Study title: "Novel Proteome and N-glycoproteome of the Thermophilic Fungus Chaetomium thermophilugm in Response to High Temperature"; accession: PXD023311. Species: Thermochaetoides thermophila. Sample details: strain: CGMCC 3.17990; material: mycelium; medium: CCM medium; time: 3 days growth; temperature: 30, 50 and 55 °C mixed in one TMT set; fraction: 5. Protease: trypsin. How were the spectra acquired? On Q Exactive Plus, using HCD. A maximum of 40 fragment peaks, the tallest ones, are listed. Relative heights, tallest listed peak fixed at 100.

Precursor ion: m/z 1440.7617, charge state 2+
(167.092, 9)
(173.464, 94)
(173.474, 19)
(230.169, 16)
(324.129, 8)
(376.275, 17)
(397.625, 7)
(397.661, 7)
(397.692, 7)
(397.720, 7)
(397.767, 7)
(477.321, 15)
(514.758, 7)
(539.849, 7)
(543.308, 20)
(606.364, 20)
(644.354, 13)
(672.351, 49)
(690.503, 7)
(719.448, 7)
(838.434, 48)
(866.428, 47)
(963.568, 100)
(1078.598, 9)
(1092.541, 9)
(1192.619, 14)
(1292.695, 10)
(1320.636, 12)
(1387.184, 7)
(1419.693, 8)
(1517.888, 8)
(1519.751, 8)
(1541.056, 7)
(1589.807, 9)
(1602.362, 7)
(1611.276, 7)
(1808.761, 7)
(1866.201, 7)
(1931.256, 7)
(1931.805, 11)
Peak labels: y1 +K(+229.16) 376.28, y2 +T 477.32, y3 +E 606.36, y4 +I 719.45, y6 +PF 963.57, y7 +D 1078.60, b3 +(+229.16)-NAQ 543.31, b4 +E 672.35, b5 +H(+57.02) 866.43, b9 1320.64, b10 +V 1419.69, b12 +VA 1589.81, a4 644.35, a5 838.43, int EH(+57.02) 324.13, tag ion 230.17
Possible peptides:
#1 (+229.16)-NAQEH(+57.02)PEVEVVAVNDPFIETK(+229.16) (confidence 0.75)
#2 something unlisted (confidence 0.25)